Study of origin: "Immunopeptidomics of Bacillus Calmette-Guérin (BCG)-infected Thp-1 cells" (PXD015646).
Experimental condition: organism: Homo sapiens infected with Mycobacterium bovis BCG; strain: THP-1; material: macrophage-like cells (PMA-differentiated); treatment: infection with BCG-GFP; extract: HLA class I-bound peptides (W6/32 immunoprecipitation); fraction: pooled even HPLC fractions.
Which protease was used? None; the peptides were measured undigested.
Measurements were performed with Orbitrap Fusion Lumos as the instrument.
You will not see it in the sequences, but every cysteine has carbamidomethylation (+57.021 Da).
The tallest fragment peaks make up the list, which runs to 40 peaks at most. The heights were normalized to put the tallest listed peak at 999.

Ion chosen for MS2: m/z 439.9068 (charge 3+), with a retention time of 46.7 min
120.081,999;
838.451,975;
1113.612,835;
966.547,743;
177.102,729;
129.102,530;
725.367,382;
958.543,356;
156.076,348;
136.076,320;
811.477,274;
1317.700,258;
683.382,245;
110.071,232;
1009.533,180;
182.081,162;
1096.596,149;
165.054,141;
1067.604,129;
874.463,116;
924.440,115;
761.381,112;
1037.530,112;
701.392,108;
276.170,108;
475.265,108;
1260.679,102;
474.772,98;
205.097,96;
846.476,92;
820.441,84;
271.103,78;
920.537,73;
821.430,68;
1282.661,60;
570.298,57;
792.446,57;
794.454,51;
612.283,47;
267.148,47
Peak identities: 156.076 y1 +H; 271.103 y2 +D; 612.283 y5 +RGQ; 725.367 y6 +L; 838.451 y7 +I; 966.547 y8 +K; 1113.612 y9 +F; 1260.679 y10 +F; 205.097 b2 +GF; 820.441 y7-H2O; 821.430 y7-NH3; 474.772 y8-H2O(2+); 475.265 y8-NH3(2+); 1096.596 y9-NH3; 177.102 a2; 1317.700 precursor; 276.170 int FK; 110.071 immonium H; 120.081 immonium F
Proposed sequence: GFFKILRGQDH (0.99)
Calculated monoisotopic mass: 1316.6990 Da
Precursor error: -0.3 ppm
Intensity explained: 66%
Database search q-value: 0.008
From protein: Cathepsin B (CTSB, P07858)
Precursor neutral mass: 1316.699 Da